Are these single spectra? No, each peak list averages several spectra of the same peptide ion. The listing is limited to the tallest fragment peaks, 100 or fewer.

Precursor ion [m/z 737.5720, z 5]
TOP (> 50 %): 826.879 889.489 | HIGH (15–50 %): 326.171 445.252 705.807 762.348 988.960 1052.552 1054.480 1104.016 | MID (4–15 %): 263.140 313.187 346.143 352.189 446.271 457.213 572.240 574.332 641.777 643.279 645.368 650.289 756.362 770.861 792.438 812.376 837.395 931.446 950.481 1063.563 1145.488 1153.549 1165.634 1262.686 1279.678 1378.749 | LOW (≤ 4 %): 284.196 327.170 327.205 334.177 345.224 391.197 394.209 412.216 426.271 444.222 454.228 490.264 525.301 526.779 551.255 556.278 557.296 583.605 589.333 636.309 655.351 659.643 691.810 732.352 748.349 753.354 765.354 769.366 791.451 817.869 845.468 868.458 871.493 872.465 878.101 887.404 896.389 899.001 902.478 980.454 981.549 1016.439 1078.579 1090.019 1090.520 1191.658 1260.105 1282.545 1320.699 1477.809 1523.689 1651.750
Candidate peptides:
#1 RGQDDAIMEEHQIQPIDMVVVNLYPFAQTVAR | confident
Modifications: none
Chemical formula: C161H255N45O50S2
Calculated mass: 3682.8236 Da
Source protein: Bifunctional purine biosynthesis protein PurH (purH, P15639)
Taxon: Escherichia coli
Ions assigned: 313.187 int VVN, 326.171 int PID, 327.170 int PID iso1, 327.205 int VNL, 345.224 y3, 346.143 int DMV, 391.197 int NLY, 426.271 int VVNL, 444.222 int PFAQ, 445.252 y8(2+), 446.271 y4, 454.228 int QPID, 457.213 b4, 490.264 int VNLY, 526.779 y9(2+), 551.255 b14(3+), 556.278 int PIDMV, 572.240 b5, 574.332 y5, 583.605 b15(3+), 641.777 b11(2+), 643.279 b6, 645.368 y6, 655.351 int PIDMVV, 659.643 b17(3+), 705.807 b12(2+), 756.362 b7, 762.348 b13(2+), 769.366 b20(3+), 792.438 y7, 817.869 b14-NH3(2+), 845.468 y15-H2O(2+), 872.465 y8-NH3, 878.101 b23(3+), 887.404 b8, 889.489 y8, 931.446 b16(2+), 980.454 b17-NH3(2+), 988.960 b17(2+), 1016.439 b9, 1052.552 y9, 1054.480 b18(2+), 1104.016 b19(2+), 1145.488 b10, 1153.549 b20(2+), 1165.634 y10, 1260.105 b22(2+), 1279.678 y11, 1282.545 b11, 1378.749 y12, 1477.809 y13, 1523.689 b13, 1651.750 b14

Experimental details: Organism(s): Escherichia coli. Fragmented by HCD.